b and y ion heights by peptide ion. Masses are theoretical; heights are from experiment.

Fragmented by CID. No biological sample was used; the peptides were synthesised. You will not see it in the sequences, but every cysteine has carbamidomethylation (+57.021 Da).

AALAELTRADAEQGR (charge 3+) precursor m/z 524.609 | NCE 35
- Mz 232.140 Int 4 y2+
- Mz 256.166 Int 20 b3+
- Mz 280.643 Int 3 y5++
- Mz 327.203 Int 16 b4+
- Mz 338.156 Int 4 y6++
- Mz 360.199 Int 14 y3+
- Mz 373.675 Int 3 y7++
- Mz 413.743 Int 32 b8++
- Mz 449.261 Int 22 b9++
- Mz 451.726 Int 38 y8++
- Mz 456.245 Int 16 b5+
- Mz 489.242 Int 20 y4+
- Mz 502.249 Int 46 y9++
- Mz 506.775 Int 30 b10++
- Mz 542.293 Int 22 b11++
- Mz 558.791 Int 69 y10++
- Mz 560.279 Int 26 y5+
- Mz 569.329 Int 16 b6+
- Mz 606.815 Int 14 b12++
- Mz 623.313 Int 92 y11++
- Mz 658.831 Int 100 y12++
- Mz 670.377 Int 18 b7+
- Mz 675.306 Int 20 y6+
- Mz 715.373 Int 89 y13++
- Mz 746.343 Int 27 y7+
- Mz 750.892 Int 8 y14++
- Mz 826.478 Int 4 b8+
- Mz 897.515 Int 3 b9+
- Mz 1012.542 Int 3 b10+

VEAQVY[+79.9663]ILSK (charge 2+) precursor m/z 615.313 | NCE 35
- Mz 229.118 Int 34 b2+
- Mz 234.145 Int 10 y2+
- Mz 300.155 Int 15 b3+
- Mz 347.229 Int 7 y3+
- Mz 428.214 Int 18 b4+
- Mz 460.313 Int 10 y4+
- Mz 465.738 Int 6 y7++
- Mz 501.257 Int 62 y8++
- Mz 527.282 Int 25 b5+
- Mz 565.778 Int 10 y9++
- Mz 703.343 Int 85 y5+
- Mz 770.312 Int 6 b6+
- Mz 802.411 Int 73 y6+
- Mz 883.396 Int 8 b7+
- Mz 930.470 Int 18 y7+
- Mz 996.480 Int 18 b8+
- Mz 1001.507 Int 100 y8+
- Mz 1083.512 Int 4 b9+
- Mz 1130.549 Int 3 y9+

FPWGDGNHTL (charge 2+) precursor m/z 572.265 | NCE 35
- Mz 233.150 Int 6 y2+
- Mz 245.128 Int 11 b2+
- Mz 328.654 Int 4 y6++
- Mz 370.208 Int 25 y3+
- Mz 431.208 Int 9 b3+
- Mz 450.204 Int 17 y8++
- Mz 456.193 Int 16 b8++
- Mz 484.251 Int 19 y4+
- Mz 488.229 Int 3 b4+
- Mz 498.730 Int 61 y9++
- Mz 506.717 Int 100 b9++
- Mz 541.273 Int 13 y5+
- Mz 603.256 Int 7 b5+
- Mz 656.300 Int 4 y6+
- Mz 713.321 Int 20 y7+
- Mz 774.321 Int 2 b7+
- Mz 899.401 Int 22 y8+
- Mz 911.379 Int 9 b8+
- Mz 996.453 Int 2 y9+
- Mz 1012.427 Int 3 b9+

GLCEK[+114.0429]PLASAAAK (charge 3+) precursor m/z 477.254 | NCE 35
- Mz 171.113 Int 7 b2+
- Mz 289.187 Int 2 y3+
- Mz 331.143 Int 7 b3+
- Mz 351.666 Int 25 b5++
- Mz 360.224 Int 3 y4+
- Mz 364.719 Int 62 y8++
- Mz 400.192 Int 6 b6++
- Mz 447.256 Int 22 y5+
- Mz 456.734 Int 20 b7++
- Mz 460.186 Int 8 b4+
- Mz 485.788 Int 8 y9++
- Mz 492.253 Int 5 b8++
- Mz 518.293 Int 32 y6+
- Mz 535.769 Int 3 b9++
- Mz 550.309 Int 18 y10++
- Mz 571.287 Int 2 b10++
- Mz 606.806 Int 4 b11++
- Mz 630.324 Int 100 y11++
- Mz 631.377 Int 16 y7+
- Mz 702.324 Int 23 b5+
- Mz 728.430 Int 30 y8+

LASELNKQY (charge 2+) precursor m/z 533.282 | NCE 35
- Mz 182.081 Int 31 y1+
- Mz 185.128 Int 12 b2+
- Mz 272.160 Int 4 b3+
- Mz 310.140 Int 9 y2+
- Mz 378.716 Int 3 b7++
- Mz 401.203 Int 9 b4+
- Mz 438.235 Int 10 y3+
- Mz 441.222 Int 13 y7++
- Mz 442.745 Int 53 b8++
- Mz 476.740 Int 2 y8++
- Mz 514.287 Int 14 b5+
- Mz 552.278 Int 25 y4+
- Mz 628.330 Int 6 b6+
- Mz 665.362 Int 21 y5+
- Mz 756.425 Int 31 b7+
- Mz 794.404 Int 6 y6+
- Mz 881.436 Int 50 y7+
- Mz 884.484 Int 100 b8+
- Mz 952.473 Int 3 y8+